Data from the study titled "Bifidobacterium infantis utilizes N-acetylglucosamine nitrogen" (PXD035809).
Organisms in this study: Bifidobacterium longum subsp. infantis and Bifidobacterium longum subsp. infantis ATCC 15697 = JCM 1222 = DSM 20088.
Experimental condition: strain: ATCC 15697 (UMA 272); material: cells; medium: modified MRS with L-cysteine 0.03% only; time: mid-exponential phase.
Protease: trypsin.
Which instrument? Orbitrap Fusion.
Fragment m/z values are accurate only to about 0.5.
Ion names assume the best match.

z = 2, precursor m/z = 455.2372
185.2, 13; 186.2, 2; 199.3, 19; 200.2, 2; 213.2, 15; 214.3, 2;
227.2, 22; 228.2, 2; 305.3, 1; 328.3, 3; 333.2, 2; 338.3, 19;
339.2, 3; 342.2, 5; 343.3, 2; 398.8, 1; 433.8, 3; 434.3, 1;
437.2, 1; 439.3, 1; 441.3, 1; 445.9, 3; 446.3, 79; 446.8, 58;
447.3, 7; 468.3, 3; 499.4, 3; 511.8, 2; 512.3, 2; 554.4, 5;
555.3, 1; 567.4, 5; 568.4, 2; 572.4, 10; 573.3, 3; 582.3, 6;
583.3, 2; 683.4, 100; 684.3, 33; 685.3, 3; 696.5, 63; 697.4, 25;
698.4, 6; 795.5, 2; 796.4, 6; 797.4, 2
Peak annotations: y2+ +YR at 338.3 | y4+ +ED at 582.3 | y5+ +T at 683.4 | y5++ at 342.2 | y6+ +L at 796.4 | b2+ +IL at 227.2 | b3+ +T at 328.3 | b5+ +ED at 572.4 | b5-H2O+ at 554.4 | a2+ at 199.3 | p-H2O++ at 446.3 | b5-H2O+ iso1 at 555.3 | b5+ iso1 at 573.3 | y4+ iso1 at 583.3 | y5+ iso1 at 684.3 | y6+ iso1 at 797.4
Putative IDs:
1) ILTEDYR 90%
Calculated mass: 908.4603 Da
Precursor mass error: -0.5 ppm
Explained intensity: 57%
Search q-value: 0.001
Protein's organism: Bifidobacterium longum
Measured neutral mass: 908.460 Da